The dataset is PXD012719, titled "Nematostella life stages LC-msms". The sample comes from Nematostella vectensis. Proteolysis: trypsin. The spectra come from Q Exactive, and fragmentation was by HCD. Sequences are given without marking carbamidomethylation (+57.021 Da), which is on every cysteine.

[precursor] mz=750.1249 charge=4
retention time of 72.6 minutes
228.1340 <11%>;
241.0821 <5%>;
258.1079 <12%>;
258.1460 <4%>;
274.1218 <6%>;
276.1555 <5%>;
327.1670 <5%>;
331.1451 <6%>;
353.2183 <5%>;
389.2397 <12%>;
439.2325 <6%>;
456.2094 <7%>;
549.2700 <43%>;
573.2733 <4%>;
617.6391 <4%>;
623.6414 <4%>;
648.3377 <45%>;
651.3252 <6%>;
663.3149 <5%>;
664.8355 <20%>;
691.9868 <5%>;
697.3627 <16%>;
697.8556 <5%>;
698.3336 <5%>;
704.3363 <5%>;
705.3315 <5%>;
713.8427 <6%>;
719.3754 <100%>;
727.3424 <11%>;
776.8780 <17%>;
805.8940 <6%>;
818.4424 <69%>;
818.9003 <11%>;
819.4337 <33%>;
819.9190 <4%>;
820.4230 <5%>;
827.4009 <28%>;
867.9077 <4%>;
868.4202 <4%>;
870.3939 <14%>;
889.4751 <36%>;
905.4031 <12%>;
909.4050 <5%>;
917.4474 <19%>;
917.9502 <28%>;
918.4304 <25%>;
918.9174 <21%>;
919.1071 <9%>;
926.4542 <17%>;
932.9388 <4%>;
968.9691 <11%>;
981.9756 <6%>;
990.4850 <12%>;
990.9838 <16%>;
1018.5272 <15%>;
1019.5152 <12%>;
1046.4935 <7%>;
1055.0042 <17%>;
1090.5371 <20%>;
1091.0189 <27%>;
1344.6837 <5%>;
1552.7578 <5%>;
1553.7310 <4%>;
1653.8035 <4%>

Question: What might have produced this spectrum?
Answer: NLQTVHANSSYTHVTPTQEAVAVCLEK
Est. probability: 99%

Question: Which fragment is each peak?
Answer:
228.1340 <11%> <b2>;
241.0821 <5%> <?>;
258.1079 <12%> <int QE>;
258.1460 <4%> <y2-H2O>;
274.1218 <6%> <int CL>;
276.1555 <5%> <y2>;
327.1670 <5%> <int PTQ>;
331.1451 <6%> <int AVC>;
353.2183 <5%> <?>;
389.2397 <12%> <y3>;
439.2325 <6%> <b4-H2O>;
456.2094 <7%> <int PTQE>;
549.2700 <43%> <y4>;
573.2733 <4%> <?>;
617.6391 <4%> <?>;
623.6414 <4%> <?>;
648.3377 <45%> <y5>;
651.3252 <6%> <?>;
663.3149 <5%> <?>;
664.8355 <20%> <?>;
691.9868 <5%> <?>;
697.3627 <16%> <?>;
697.8556 <5%> <?>;
698.3336 <5%> <?>;
704.3363 <5%> <?>;
705.3315 <5%> <?>;
713.8427 <6%> <?>;
719.3754 <100%> <y6>;
727.3424 <11%> <b13++>;
776.8780 <17%> <b14++>;
805.8940 <6%> <?>;
818.4424 <69%> <y7>;
818.9003 <11%> <?>;
819.4337 <33%> <?>;
819.9190 <4%> <?>;
820.4230 <5%> <?>;
827.4009 <28%> <b15++>;
867.9077 <4%> <?>;
868.4202 <4%> <?>;
870.3939 <14%> <?>;
889.4751 <36%> <y8>;
905.4031 <12%> <?>;
909.4050 <5%> <?>;
917.4474 <19%> <b17-H2O++>;
917.9502 <28%> <b17-H2O++ M+1>;
918.4304 <25%> <?>;
918.9174 <21%> <?>;
919.1071 <9%> <?>;
926.4542 <17%> <b17++>;
932.9388 <4%> <?>;
968.9691 <11%> <?>;
981.9756 <6%> <b18-NH3++>;
990.4850 <12%> <b18++>;
990.9838 <16%> <b18++ M+1>;
1018.5272 <15%> <y9>;
1019.5152 <12%> <?>;
1046.4935 <7%> <b19-NH3++>;
1055.0042 <17%> <b19++>;
1090.5371 <20%> <?>;
1091.0189 <27%> <?>;
1344.6837 <5%> <y12>;
1552.7578 <5%> <b14>;
1553.7310 <4%> <?>;
1653.8035 <4%> <b15>

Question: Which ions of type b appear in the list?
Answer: b2, b13, b14, b15, b17, b18 and b19.

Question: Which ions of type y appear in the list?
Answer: y2, y3, y4, y5, y6, y7, y8, y9 and y12.